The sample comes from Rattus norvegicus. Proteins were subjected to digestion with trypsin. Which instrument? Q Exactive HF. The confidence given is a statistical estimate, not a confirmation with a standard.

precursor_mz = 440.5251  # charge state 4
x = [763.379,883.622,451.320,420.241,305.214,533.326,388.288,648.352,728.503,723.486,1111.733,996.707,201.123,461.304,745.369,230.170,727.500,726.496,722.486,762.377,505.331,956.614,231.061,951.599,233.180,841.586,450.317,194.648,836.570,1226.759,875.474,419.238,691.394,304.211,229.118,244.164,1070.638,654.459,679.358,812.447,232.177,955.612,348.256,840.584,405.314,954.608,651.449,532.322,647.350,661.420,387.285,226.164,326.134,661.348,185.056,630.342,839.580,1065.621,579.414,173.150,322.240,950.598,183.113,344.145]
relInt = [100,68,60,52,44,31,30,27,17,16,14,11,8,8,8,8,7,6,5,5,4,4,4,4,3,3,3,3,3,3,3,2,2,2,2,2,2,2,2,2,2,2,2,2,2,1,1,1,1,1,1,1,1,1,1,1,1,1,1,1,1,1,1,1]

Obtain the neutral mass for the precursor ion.
That works out to 1758.071 Da: (m/z − 1.00728) × 4.

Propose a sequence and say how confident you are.
1. [+304.2071]-DLDDLK[+304.2071]K[+304.2071] - very likely
2. [+304.2071]-DIDDLK[+304.2071]K[+304.2071] - long shot

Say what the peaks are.
* 451.32 = y1
* 226.16 = y1^2
* 883.62 = y2
* 996.71 = y3
* 1111.73 = y4
* 1226.76 = y5
* 420.24 = b1
* 533.33 = b2
* 648.35 = b3
* 763.38 = b4
* 661.42 = y6-H2O^2
* 630.34 = b3-H2O
* 745.37 = b4-H2O
* 505.33 = a2
* 201.12 = int LD-CO
* 229.12 = int LD
* 231.06 = int DD
* 344.15 = int LDD
* 305.21 = tag ion

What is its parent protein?
Sodium/potassium-transporting ATPase subunit alpha-3 (Atp1a3, P06687), residues 21 to 27 (shared; other genes: 1).